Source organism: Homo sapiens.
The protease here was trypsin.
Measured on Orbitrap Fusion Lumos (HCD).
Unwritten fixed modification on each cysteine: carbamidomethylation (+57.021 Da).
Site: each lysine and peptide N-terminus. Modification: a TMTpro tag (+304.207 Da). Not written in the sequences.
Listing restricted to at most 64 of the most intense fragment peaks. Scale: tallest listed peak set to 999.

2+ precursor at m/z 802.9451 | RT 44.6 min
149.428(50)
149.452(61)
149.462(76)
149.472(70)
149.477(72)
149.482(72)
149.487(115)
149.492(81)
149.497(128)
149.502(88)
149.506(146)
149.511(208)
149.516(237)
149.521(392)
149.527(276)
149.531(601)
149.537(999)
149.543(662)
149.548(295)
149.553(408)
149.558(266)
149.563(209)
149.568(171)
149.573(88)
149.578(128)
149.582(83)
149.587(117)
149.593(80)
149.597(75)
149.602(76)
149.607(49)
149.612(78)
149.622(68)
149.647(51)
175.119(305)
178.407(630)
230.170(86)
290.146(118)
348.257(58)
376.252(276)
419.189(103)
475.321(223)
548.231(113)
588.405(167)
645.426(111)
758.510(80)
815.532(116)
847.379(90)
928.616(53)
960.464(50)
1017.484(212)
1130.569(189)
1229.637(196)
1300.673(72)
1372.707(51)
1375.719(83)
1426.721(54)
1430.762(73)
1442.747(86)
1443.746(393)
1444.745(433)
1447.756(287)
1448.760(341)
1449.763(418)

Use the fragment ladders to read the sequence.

Precursor (2+) at m/z 802.9451: neutral mass 1603.876 Da.

y series | from C-terminus | start H2O + H+ (19.018):
y1 175.119: +156.101 = R
y2 290.146: +115.027 = D
y3 419.189: +129.043 = E
y4 548.231: +129.042 = E
y? 847.379: +299.148 = a mass that would fit L/I + W
y? 960.464: +113.085 = L/I
y? 1017.484: +57.020 = G
y? 1130.569: +113.085 = L/I
y? 1229.637: +99.068 = V
From the last y ion up to MH+: 375.25 = A with the terminal +304.21

b series, N-terminal residue first, counted from a proton (1.007):
b1 376.252: +375.245 = A with the terminal +304.21
b2 475.321: +99.069 = V
b3 588.405: +113.084 = L/I
b4 645.426: +57.021 = G
b5 758.510: +113.084 = L/I
b6 815.532: +57.022 = G
b7 928.616: +113.084 = L/I
b? 1430.762: +502.146 = a stretch of undetermined residues
From the last b ion up to MH+ less water: 156.11 = R

The complement of y 548.231 lies 129.04 from b 928.616: E

Match = AVIGIGIEEEDR, mass (calc.) = 1603.874 Da. The ladders do not distinguish L from I.

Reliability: secure
Matched peaks: 175.119 = y1 | 290.146 = y2 | 419.189 = y3 | 548.231 = y4 | 847.379 = y7 | 960.464 = y8 | 1017.484 = y9 | 1130.569 = y10 | 1229.637 = y11 | 376.252 = b1 | 475.321 = b2 | 588.405 = b3 | 645.426 = b4 | 758.510 = b5 | 815.532 = b6 | 928.616 = b7 | 1430.762 = b11 | 348.257 = a1